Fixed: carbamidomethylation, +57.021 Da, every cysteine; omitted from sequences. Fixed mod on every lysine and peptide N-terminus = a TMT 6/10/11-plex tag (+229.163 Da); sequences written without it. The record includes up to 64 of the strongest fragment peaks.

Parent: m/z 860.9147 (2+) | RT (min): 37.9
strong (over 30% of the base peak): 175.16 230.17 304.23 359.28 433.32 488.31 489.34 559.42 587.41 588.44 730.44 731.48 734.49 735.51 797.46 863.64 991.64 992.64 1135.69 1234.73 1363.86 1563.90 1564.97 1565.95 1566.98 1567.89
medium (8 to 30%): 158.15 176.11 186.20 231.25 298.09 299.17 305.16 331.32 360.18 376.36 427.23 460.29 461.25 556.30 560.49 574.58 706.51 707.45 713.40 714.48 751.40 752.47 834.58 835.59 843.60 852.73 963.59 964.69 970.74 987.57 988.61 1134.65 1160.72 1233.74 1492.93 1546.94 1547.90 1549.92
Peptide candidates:
1. EEVFQEPAEEER | 99%
Mods: only the fixed ones; Error: -0.3 ppm; Explained intensity: 44%; Bond coverage: 8 of 11; Source protein: RNA-binding protein 27 (RBM27, Q9P2N5); Position in protein: 100-111; Taxon: Homo sapiens; Neutral mass: 1719.815 Da
Labelled peaks: 175.16: y1; 304.23: y2; 433.32: y3; 730.44: y6; 987.57: y8; 1134.65: y9; 1233.74: y10; 359.28: b1; 488.31: b2; 587.41: b3; 734.49: b4; 991.64: b6; 1546.94: b11; 158.15: y1-NH3; 713.40: y6-NH3; 331.32: a1; 460.29: a2; 559.42: a3; 706.51: a4; 834.58: a5; 963.59: a6; 360.18: b1 13C; 489.34: b2 13C; 1547.90: b11 13C

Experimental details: The origin of the sample is Homo sapiens. Enzyme: trypsin. MS/MS on Orbitrap Fusion, fragmentation by HCD. Low-resolution MS/MS; allow 0.5 m/z on fragment masses.